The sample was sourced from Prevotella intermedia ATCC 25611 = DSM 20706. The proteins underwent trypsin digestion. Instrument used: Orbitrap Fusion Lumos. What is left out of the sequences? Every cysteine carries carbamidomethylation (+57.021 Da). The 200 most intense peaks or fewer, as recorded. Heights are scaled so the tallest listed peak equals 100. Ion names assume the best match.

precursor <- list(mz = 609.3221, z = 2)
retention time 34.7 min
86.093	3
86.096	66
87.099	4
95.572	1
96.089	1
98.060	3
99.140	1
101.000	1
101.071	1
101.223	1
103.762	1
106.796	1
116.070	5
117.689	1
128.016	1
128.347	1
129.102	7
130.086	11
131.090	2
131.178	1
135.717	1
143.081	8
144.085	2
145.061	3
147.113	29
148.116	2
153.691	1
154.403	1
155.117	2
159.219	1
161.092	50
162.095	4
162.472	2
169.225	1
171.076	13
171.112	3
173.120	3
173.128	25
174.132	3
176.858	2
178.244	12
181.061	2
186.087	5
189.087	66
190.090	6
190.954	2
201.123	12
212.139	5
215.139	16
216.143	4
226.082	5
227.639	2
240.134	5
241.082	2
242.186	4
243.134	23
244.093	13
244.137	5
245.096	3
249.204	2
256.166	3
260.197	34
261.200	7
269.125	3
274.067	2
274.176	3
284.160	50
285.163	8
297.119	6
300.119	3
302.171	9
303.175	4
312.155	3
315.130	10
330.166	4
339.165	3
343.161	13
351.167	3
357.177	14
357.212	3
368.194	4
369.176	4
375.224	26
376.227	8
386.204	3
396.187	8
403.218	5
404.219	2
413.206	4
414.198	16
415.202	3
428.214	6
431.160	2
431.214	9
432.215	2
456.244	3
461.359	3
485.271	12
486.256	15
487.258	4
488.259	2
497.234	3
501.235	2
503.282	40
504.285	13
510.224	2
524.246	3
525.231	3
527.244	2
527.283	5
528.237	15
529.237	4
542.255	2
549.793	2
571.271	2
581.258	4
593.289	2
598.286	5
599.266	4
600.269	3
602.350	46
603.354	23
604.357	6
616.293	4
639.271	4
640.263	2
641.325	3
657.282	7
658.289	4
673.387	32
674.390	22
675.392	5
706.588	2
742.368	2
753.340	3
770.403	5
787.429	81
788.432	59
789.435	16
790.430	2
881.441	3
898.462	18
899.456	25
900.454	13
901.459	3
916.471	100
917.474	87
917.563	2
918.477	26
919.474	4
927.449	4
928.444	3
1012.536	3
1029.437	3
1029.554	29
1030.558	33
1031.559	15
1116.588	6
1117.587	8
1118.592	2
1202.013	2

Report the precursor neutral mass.
In daltons, 1216.630, from (m/z − 1.00728) × 2.

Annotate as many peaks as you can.
147.113 = y_1, 260.197 = y_2, 375.224 = y_3, 503.282 = y_4, 602.350 = y_5, 673.387 = y_6, 787.429 = y_7, 916.471 = y_8, 1029.554 = y_9, 1116.588 = y_10, 189.087 = b_2, 302.171 = b_3, 431.214 = b_4, 616.293 = b_6, 129.102 = y_1-18, 130.086 = y_1-17, 242.186 = y_2-18, 357.212 = y_3-18, 485.271 = y_4-18, 486.256 = y_4-17, 770.403 = y_7-17, 898.462 = y_8-18, 1012.536 = y_9-17, 549.793 = y_10-18^2+, 171.076 = b_2-18, 284.160 = b_3-18, 413.206 = b_4-18, 527.244 = b_5-18, 598.286 = b_6-18, 599.266 = b_6-17, 161.092 = a_2, 274.176 = a_3, 403.218 = a_4, 171.112 = int. AV, 173.128 = int. SI-28, 186.087 = int. NA, 201.123 = int. SI, 215.139 = int. IE-28, 226.082 = int. EN-18, 243.134 = int. IE, 244.093 = int. EN, 297.119 = int. ENA-18, 312.155 = int. SIE-18, 315.130 = int. ENA, 330.166 = int. SIE, 339.165 = int. IEN-18, 343.161 = int. VQD, 357.177 = int. IEN, 414.198 = int. ENAV, 428.214 = int. IENA, 456.244 = int. VQDI, 86.096 = imm L/I, 101.071 = imm Q, 87.099 = imm L/I isotope, 131.090 = y_1-17 isotope, 148.116 = y_1 isotope, 162.095 = a_2 isotope, 174.132 = int. SI-28 isotope, 190.090 = b_2 isotope, 216.143 = int. IE-28 isotope, 244.137 = int. IE isotope, 245.096 = int. EN isotope, 261.200 = y_2 isotope, 285.163 = b_3-18 isotope, 303.175 = b_3 isotope, 376.227 = y_3 isotope, 404.219 = a_4 isotope, 415.202 = int. ENAV isotope, 432.215 = b_4 isotope, 487.258 = y_4-17 isotope, 488.259 = y_4-17 2nd isotope, 504.285 = y_4 isotope, 603.354 = y_5 isotope, 604.357 = y_5 2nd isotope, 674.390 = y_6 isotope, 675.392 = y_6 2nd isotope, 788.432 = y_7 isotope, 789.435 = y_7 2nd isotope, 917.474 = y_8 isotope, 918.477 = y_8 2nd isotope, 919.474 = y_8 3rd isotope, 1030.558 = y_9 isotope, 1031.559 = y_9 2nd isotope, 1117.587 = y_10 isotope, 1118.592 = y_10 2nd isotope

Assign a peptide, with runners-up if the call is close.
TSIENAVQDIK
Chance of being right: 99%

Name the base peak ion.
What appears at m/z 916.471 is y_8, namely the last 8 residues (ENAVQDIK), charge 1+.

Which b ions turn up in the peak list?
b2, b3, b4 and b6.

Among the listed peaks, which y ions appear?
y1, y2, y3, y4, y5, y6, y7, y8, y9 and y10.